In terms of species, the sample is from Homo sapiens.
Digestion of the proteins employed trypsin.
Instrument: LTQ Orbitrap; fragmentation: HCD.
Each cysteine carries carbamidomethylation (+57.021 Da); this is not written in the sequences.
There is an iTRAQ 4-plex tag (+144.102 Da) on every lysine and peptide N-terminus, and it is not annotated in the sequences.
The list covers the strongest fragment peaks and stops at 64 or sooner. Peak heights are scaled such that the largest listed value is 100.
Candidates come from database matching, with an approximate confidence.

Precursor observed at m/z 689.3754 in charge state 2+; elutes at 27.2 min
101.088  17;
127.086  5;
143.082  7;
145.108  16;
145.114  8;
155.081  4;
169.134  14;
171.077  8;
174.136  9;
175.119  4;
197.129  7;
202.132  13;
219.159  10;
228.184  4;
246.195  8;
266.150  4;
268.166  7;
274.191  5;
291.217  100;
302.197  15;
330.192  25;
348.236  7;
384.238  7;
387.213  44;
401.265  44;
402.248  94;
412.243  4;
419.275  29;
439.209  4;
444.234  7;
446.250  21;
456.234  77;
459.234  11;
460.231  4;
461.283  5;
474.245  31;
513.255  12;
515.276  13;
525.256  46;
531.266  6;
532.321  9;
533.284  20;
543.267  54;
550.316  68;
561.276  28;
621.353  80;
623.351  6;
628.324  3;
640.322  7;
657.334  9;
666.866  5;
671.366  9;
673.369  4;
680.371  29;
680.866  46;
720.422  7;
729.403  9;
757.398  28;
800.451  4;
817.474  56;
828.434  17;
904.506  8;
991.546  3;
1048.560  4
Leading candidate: GQGSSPVAMQK
Confidence: 99%
Alternative assignments: none close
Mods: only the fixed ones | Monoisotopic mass: 1376.7326 Da | Error: +2.7 ppm | Explained intensity: 80% | Bonds covered: 10 of 10 | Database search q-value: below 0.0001 | From protein: Vinculin (VCL, P18206) | Residues: 342-352 | Organism: Homo sapiens | Observed mass: 1376.736 Da | Order not shown by the fragments: none
Matched peaks: 145.108 [whole tag]; 169.134 [int(PV-CO)]; 174.136 [a1]; 197.129 [int(PV)]; 202.132 [b1]; 268.166 [int(PVA)]; 274.191 [y1-NH3]; 291.217 [y1]; 302.197 [a2]; 330.192 [b2]; 387.213 [b3]; 401.265 [y2-H2O]; 402.248 [y2-NH3]; 419.275 [y2]; 446.250 [a4]; 456.234 [b4-H2O]; 474.245 [b4]; 533.284 [y3-NH3]; 543.267 [b5-H2O]; 550.316 [y3]; 561.276 [b5]; 621.353 [y4]; 640.322 [b6-H2O]; 680.371 [p-H2O(2+)]; 680.866 [p-NH3(2+)]; 720.422 [y5]; 729.403 [a7]; 757.398 [b7]; 800.451 [y6-NH3]; 817.474 [y6]; 828.434 [b8]; 904.506 [y7]; 991.546 [y8]; 1048.560 [y9]